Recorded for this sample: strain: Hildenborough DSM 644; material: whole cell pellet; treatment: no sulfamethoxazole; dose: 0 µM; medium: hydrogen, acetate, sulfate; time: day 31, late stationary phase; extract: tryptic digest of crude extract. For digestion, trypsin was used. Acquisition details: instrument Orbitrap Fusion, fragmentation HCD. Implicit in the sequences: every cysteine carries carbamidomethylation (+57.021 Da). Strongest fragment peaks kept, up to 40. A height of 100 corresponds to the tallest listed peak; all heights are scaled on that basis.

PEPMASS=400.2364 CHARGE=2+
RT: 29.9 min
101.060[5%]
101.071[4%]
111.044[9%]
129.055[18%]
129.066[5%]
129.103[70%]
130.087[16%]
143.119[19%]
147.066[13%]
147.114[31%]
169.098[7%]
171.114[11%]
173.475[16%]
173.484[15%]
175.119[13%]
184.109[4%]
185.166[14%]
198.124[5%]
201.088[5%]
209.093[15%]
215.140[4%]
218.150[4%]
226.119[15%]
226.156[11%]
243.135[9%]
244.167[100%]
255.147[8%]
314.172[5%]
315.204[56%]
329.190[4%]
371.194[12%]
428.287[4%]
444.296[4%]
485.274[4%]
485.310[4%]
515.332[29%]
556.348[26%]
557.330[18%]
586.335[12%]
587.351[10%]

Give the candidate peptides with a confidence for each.
DKAGIPAK (almost certain, 99%)

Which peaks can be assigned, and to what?
129.103 = y1-H2O; 130.087 = y1-NH3; 147.114 = y1; 218.150 = y2; 226.119 = b2-H2O; 315.204 = y3; 428.287 = y4; 485.274 = b5; 485.310 = y5; 556.348 = y6

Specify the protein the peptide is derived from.
Large ribosomal subunit protein uL2 (rplB, Q72CH7), residues 70 to 77.

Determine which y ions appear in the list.
y1, y2, y3, y4, y5 and y6.